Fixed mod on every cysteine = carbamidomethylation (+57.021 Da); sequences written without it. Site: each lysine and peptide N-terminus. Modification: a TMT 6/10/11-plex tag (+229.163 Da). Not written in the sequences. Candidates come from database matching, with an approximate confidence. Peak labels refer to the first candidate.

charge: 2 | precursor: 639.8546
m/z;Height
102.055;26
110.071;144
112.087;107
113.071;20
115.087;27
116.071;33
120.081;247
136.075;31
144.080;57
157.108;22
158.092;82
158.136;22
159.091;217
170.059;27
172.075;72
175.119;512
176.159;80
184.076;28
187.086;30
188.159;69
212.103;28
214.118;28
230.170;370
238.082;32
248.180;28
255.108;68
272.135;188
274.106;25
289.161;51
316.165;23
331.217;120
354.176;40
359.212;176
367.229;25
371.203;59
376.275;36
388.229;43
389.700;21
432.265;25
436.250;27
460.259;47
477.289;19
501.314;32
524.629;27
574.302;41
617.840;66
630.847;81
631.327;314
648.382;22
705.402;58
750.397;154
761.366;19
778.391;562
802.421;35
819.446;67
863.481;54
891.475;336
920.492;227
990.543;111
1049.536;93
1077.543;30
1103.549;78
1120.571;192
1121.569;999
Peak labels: y1 175.119, y2 289.161, y3 388.229, y4 501.314, y5 648.382, y6 705.402, y7 819.446, y8 920.492, b1 359.212, b2 460.259, b3 574.302, b4 631.327, b5 778.391, b6 891.475, b7 990.543, y1-H2O 157.108, y1-NH3 158.092, y2-NH3 272.135, y3-NH3 371.203, y7-NH3 802.421, b5-NH3 761.366, a1 331.217, a2 432.265, a5 750.397, a6 863.481, precursor-H2O++ 630.847, internal VN 214.118, imm(E) 102.055, imm(R-NH3) 112.087, imm(F) 120.081, whole tag 230.170
Best hit: ETNGFIVNR, secure, 99%
Modified residues: only the fixed ones | Cleavages seen: 8 of 8 | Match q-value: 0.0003 | Stretches of unproven order: none

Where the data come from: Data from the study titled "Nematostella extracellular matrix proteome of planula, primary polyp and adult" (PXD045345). Organism of origin: Nematostella vectensis. Sample conditions: material: decellularized mesoglea (extracellular matrix). The digesting enzyme was trypsin. Data acquired on Q Exactive.